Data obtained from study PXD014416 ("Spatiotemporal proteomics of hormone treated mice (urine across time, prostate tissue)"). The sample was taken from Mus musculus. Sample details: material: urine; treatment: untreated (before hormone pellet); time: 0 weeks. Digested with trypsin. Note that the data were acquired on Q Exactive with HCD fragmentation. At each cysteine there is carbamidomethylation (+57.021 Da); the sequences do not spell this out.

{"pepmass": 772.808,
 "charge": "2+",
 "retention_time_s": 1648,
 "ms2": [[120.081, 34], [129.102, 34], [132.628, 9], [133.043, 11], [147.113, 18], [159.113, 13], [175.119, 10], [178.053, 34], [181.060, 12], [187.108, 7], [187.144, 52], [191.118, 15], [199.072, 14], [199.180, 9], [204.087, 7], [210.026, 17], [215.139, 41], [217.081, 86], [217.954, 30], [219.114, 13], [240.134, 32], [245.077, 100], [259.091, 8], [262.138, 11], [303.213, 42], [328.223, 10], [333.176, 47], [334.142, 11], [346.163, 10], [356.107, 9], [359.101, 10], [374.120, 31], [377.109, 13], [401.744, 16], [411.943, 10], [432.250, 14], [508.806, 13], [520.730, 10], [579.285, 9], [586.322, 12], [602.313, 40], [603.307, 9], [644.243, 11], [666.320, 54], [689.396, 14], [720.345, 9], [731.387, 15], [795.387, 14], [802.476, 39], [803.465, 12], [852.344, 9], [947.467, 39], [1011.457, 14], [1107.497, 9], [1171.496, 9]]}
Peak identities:
- 147.11: y1
- 262.14: y2
- 333.18: y3
- 432.25: y4
- 795.39: y7
- 1011.46: y9
- 1171.50: y10
- 245.08: b2
- 374.12: b3
- 129.10: y1-H2O
- 356.11: b3-H2O
- 217.08: a2
- 334.14: internal-M[Dioxidation]VA
- 133.04: imm. C(cam)
Best candidate: DEECSELSM[Dioxidation]VADK
Probability correct: 85%
Other candidates: none found
Explained intensity: 35% | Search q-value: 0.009 | Neutral mass: 1543.601 Da | Residues whose order the peaks leave open: D1-E2, S5-E6, L7-M9